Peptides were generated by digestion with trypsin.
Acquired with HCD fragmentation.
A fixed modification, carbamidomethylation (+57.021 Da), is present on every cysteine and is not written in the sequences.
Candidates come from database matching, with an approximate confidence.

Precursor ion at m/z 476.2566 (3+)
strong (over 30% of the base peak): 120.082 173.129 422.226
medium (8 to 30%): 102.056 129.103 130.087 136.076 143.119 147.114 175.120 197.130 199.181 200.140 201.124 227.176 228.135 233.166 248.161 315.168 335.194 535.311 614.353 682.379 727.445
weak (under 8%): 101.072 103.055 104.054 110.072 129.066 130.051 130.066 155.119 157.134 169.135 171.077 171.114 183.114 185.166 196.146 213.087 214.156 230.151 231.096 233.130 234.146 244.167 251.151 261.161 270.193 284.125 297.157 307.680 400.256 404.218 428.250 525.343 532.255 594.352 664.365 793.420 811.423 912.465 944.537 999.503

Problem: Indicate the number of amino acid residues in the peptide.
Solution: Length: 13 residues.

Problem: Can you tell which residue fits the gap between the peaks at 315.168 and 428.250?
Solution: Subtraction gives 113.082, which matches the residue mass of leucine or isoleucine (L/I) (113.084).

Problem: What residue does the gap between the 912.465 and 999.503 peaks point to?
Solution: The step is 87.038; serine (S) has residue mass 87.032 and matches it.

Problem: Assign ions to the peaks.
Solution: 147.11 = y1; 248.16 = y2; 335.19 = y3; 422.23 = y4; 535.31 = y5; 682.38 = y6; 811.42 = y7; 912.47 = y8; 999.50 = y9; 201.12 = b2; 315.17 = b3; 428.25 = b4; 129.10 = y1-H2O; 130.09 = y1-NH3; 230.15 = y2-H2O; 404.22 = y4-H2O; 664.37 = y6-H2O; 183.11 = b2-H2O; 297.16 = b3-H2O; 173.13 = a2; 400.26 = a4; 200.14 = internal-LN-CO; 213.09 = internal-TE-H2O; 228.14 = internal-LN; 231.10 = internal-TE; 233.17 = internal-FI-CO; 261.16 = internal-FI; 102.06 = immonium E; 120.08 = immonium F

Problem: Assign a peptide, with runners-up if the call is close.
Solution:
1. SLNLSTEFISSTK - 99%